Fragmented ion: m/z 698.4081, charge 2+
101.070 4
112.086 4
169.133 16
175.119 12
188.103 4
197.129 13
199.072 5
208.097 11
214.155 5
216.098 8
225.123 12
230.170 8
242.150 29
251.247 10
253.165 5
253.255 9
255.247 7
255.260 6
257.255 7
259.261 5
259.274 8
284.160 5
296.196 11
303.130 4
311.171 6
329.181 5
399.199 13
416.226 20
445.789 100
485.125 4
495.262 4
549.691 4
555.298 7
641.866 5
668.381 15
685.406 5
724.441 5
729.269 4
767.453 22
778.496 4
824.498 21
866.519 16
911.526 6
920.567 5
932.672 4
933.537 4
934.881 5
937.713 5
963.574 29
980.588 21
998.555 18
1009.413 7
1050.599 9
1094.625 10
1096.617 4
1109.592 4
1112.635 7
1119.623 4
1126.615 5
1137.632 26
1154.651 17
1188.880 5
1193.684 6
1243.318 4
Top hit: LQSSPVVIRPGSR 99%
Mods: none; Calculated monoisotopic mass: 1394.7994 Da; Share of listed intensity explained: 52%; Cleavages seen: 7 of 12; Protein match: Uncharacterized protein (MGAL_10B016888, A0A8B6EW25); Order taken from the database: S4-V7, P10-S12
Fragment matches:
Imm-Q	101.070
Imm-R-NH3	112.086
PV-CO internal	169.133
y1	175.119
QS-CO internal	188.103
PV internal	197.129
a2	214.155
QS internal	216.098
b2-NH3	225.123
b2	242.150
SPV internal	284.160
PVV internal	296.196
QSS internal	303.130
b3-H2O	311.171
b3	329.181
y4-NH3	399.199
y4	416.226
b5-H2O	495.262
y5-NH3	555.298
y12(2+)	641.866
y6-NH3	668.381
y6	685.406
y7-NH3	767.453
b8	824.498
y8-NH3	866.519
b9-NH3	963.574
b9	980.588
y10-NH3	1050.599
y11-NH3	1137.632

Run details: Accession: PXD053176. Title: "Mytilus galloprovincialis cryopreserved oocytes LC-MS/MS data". Material from Mytilus galloprovincialis was analysed. Conditions of this sample: material: oocytes; multiplexed conditions: seawater control, DMSO 1.5 M, ethylene glycol 1.5 M, each cryoprotectant with flash freezing or monitored slow freezing; fraction: 4. The protease used was trypsin. Spectra were acquired on LTQ Orbitrap Elite.